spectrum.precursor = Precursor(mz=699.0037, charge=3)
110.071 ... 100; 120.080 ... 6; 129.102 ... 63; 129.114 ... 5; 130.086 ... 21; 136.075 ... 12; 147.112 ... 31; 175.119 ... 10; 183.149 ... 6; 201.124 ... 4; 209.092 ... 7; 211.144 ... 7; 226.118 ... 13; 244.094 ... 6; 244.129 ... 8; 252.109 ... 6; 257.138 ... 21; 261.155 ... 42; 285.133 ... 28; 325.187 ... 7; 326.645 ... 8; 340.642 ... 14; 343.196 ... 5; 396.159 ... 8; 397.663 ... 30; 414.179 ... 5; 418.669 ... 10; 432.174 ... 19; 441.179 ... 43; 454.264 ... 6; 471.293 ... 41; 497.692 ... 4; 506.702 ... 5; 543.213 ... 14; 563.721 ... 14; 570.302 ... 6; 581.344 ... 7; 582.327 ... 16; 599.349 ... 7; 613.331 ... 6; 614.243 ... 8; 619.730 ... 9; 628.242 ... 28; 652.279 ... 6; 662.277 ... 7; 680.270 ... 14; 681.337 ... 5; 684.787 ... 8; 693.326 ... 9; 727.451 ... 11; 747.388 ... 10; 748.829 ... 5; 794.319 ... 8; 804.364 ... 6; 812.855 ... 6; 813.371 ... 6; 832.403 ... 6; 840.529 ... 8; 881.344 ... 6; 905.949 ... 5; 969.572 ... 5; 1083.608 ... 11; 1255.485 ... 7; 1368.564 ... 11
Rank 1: HFEEHNSMNELKQPINK
Est. probability: 0.99
Elemental formula: C90H139N27O29S; Explained intensity: 87%; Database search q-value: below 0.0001
Annotation: 147.112 -> y1 | 261.155 -> y2 | 471.293 -> y4 | 599.349 -> y5 | 727.451 -> y6 | 840.529 -> y7 | 969.572 -> y8 | 1083.608 -> y9 | 905.949 -> y15^2 | 285.133 -> b2 | 414.179 -> b3 | 543.213 -> b4 | 680.270 -> b5 | 340.642 -> b5^2 | 794.319 -> b6 | 397.663 -> b6^2 | 881.344 -> b7 | 441.179 -> b7^2 | 506.702 -> b8^2 | 563.721 -> b9^2 | 1255.485 -> b10 | 628.242 -> b10^2 | 1368.564 -> b11 | 684.787 -> b11^2 | 748.829 -> b12^2 | 812.855 -> b13^2 | 129.102 -> y1-H2O | 130.086 -> y1-NH3 | 244.129 -> y2-NH3 | 454.264 -> y4-NH3 | 582.327 -> y5-NH3 | 832.403 -> y14-H2O^2 | 396.159 -> b3-H2O | 662.277 -> b5-H2O | 432.174 -> b7-H2O^2 | 497.692 -> b8-H2O^2 | 619.730 -> b10-NH3^2 | 257.138 -> a2 | 652.279 -> a5 | 693.326 -> p-NH3^3 | 183.149 -> int. PI-CO | 211.144 -> int. PI | 226.118 -> int. QP | 244.094 -> int. NE | 252.109 -> int. HN | 325.187 -> int. PIN | 110.071 -> Imm-H | 120.080 -> Imm-F

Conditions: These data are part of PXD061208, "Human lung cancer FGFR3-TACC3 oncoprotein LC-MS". Derived from Homo sapiens. Proteins were proteolysed with trypsin. The instrument in this experiment was Orbitrap Exploris 480; ions were fragmented by HCD.